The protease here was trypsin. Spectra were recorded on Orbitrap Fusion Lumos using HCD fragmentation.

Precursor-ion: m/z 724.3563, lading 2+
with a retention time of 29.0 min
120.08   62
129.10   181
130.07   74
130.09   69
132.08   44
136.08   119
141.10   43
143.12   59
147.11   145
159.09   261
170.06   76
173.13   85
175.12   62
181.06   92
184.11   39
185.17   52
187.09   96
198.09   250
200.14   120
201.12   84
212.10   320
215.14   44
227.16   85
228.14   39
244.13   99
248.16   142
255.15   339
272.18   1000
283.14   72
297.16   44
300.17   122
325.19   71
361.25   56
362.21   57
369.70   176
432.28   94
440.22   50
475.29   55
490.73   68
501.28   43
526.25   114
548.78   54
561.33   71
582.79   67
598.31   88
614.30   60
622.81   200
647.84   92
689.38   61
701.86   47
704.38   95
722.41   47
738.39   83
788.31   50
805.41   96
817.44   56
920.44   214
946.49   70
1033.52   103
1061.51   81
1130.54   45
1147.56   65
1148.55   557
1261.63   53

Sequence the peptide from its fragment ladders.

At charge 2+, a precursor m/z of 724.3563 gives a neutral mass of 1446.698 Da.

From the C-terminus, the y series, with water plus one proton (19.018) as its origin:
y1 147.11: +128.09 = K
y2 248.16: +101.05 = T
y3 361.25: +113.09 = L/I
y4 432.28: +71.03 = A
y5 561.33: +129.05 = E
y6 689.38: +128.05 = Q
y7 817.44: +128.06 = Q
y8 946.49: +129.05 = E
y9 1061.51: +115.02 = D
y10 1148.55: +87.04 = S
y11 1261.63: +113.08 = L/I
Between the last y ion and the whole peptide (MH+): 186.08 = W

Calculated mass 1446.699 Da; matched peptide WISDEQQEALTK. The masses do not tell L from I, so that choice is not read from the ladders.

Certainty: 99%
Ion assignments: 272.18 is a2 | 1148.55 is y10 | 159.09 is imm. W | 622.81 is y11-NH3++ | 129.10 is y1-H2O | 147.11 is y1 | 248.16 is y2 | 300.17 is b2 | 432.28 is y4 | 1061.51 is y9 | 561.33 is y5 | 946.49 is y8 | 130.09 is y1-NH3 | 689.38 is y6 | 817.44 is y7 | 361.25 is y3 | 1261.63 is y11 | 1130.54 is y10-H2O | 215.14 is LT internal
Probably mixed in: LSPNIDTNDLNTK (2+), giving 201.12 is b2 | 362.21 is y3 | 475.29 is y4 | 805.41 is y7 | 920.44 is y8 | 1033.52 is y9 | 1147.56 is y10